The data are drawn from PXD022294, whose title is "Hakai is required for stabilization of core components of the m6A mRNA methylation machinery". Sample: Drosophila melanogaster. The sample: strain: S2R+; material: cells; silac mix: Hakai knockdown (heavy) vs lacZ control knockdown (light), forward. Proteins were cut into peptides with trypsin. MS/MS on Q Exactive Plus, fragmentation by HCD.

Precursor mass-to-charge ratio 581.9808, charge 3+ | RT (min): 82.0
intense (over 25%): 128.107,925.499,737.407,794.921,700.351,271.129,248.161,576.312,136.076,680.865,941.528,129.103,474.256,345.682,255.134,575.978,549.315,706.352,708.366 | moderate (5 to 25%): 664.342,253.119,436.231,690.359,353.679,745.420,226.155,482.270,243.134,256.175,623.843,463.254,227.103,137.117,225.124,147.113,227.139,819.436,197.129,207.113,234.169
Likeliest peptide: [Acetyl]-LDLNAHIPKPEPETK (prob. 0.75)
Ions assigned:
a1	128.107
y8	925.499
y13^2	737.407
y14^2	794.921
y6	700.351
b2	271.129
y2	248.161
precursor-18^3 M+1	576.312
y12^2	680.865
y1-18	129.103
y4	474.256
precursor-18^3	575.978
b6	706.352
b2-18	253.119
int LNAH	436.231
b6^2	353.679
int PK	226.155
a2	243.134
y11^2	623.843
y8^2	463.254
int PE	227.103
y1	147.113
b7	819.436